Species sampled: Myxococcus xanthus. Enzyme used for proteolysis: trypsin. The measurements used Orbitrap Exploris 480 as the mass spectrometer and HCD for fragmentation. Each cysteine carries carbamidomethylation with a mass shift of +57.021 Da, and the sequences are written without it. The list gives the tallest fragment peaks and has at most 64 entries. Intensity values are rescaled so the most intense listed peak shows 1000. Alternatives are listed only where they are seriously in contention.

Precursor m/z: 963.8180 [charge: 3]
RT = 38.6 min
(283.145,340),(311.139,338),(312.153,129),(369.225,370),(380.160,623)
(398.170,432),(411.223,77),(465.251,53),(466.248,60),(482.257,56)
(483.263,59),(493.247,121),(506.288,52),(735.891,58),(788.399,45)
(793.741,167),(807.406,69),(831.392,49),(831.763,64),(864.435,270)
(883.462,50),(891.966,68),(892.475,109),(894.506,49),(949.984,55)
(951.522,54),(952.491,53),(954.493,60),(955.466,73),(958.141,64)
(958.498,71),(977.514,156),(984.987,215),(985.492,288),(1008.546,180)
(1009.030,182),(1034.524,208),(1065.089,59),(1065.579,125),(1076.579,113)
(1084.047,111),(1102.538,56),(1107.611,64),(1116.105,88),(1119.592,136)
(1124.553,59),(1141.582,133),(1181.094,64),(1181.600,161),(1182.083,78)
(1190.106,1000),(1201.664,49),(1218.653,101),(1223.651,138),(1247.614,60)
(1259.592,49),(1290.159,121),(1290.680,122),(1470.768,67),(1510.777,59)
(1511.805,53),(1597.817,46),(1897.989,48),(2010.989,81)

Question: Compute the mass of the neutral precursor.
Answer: 2888.432 Da, the result of (m/z minus 1.00728) times 3.

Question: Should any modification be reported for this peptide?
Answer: No, there is none to report.

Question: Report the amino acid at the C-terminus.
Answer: Arginine, R.

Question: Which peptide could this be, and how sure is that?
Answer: YFSLPDVVADNASSSLFVLGTAEHPPR
Match probability: 99%

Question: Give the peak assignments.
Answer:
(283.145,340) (a2+),(311.139,338) (b2+),(312.153,129) (internal PDV),(369.225,370) (y3+),(380.160,623) (b3-H2O+)
(398.170,432) (b3+),(411.223,77) (internal PDVV),(465.251,53) (unknown),(466.248,60) (unknown),(482.257,56) (internal PDVVA)
(483.263,59) (unknown),(493.247,121) (b4-H2O+),(506.288,52) (y4+),(735.891,58) (unknown),(788.399,45) (unknown)
(793.741,167) (unknown),(807.406,69) (y7+),(831.392,49) (unknown),(831.763,64) (unknown),(864.435,270) (y8+)
(883.462,50) (y17-NH3++),(891.966,68) (y17++),(892.475,109) (y17++ 13C),(894.506,49) (unknown),(949.984,55) (unknown)
(951.522,54) (unknown),(952.491,53) (unknown),(954.493,60) (unknown),(955.466,73) (unknown),(958.141,64) (prec-NH3+++)
(958.498,71) (unknown),(977.514,156) (y9+),(984.987,215) (y19++),(985.492,288) (y19++ 13C),(1008.546,180) (unknown)
(1009.030,182) (unknown),(1034.524,208) (y20++),(1065.089,59) (unknown),(1065.579,125) (unknown),(1076.579,113) (y10+)
(1084.047,111) (y21++),(1102.538,56) (unknown),(1107.611,64) (unknown),(1116.105,88) (unknown),(1119.592,136) (unknown)
(1124.553,59) (unknown),(1141.582,133) (y22++),(1181.094,64) (y23-H2O++),(1181.600,161) (y23-NH3++),(1182.083,78) (unknown)
(1190.106,1000) (y23++),(1201.664,49) (unknown),(1218.653,101) (unknown),(1223.651,138) (y11+),(1247.614,60) (unknown)
(1259.592,49) (unknown),(1290.159,121) (y25++),(1290.680,122) (unknown),(1470.768,67) (unknown),(1510.777,59) (y14+)
(1511.805,53) (unknown),(1597.817,46) (y15+),(1897.989,48) (unknown),(2010.989,81) (unknown)